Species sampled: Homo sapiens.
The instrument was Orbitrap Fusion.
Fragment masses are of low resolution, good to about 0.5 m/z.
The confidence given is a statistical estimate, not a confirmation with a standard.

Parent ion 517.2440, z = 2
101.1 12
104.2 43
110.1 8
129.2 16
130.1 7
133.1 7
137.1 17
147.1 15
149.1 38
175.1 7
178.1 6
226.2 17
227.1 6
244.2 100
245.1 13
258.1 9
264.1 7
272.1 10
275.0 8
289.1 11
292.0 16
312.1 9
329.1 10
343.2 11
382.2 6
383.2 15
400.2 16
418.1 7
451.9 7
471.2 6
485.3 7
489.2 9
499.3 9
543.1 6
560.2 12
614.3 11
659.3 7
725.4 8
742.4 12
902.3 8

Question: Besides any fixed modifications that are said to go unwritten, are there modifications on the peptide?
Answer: Yes, the peptide has carbamidomethylation on C2.

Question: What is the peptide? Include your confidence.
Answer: MC(cam)QEAAVPK
ID confidence: very strong
Lower-ranked matches: none close

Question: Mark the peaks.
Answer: 244.2 (y(2)); 226.2 (y(2)-18); 292.0 (b(2)); 147.1 (y(1)); 742.4 (y(7)); 614.3 (y(6)); 343.2 (y(3)); 902.3 (y(8)); 725.4 (y(7)-17); 275.0 (b(2)-17); 485.3 (y(5)); 264.1 (a(2)); 451.9 (y(8)^2)

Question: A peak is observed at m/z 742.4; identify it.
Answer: The peak at m/z 742.4 comes from y(7), that is, the last 7 residues (QEAAVPK), charge 1+.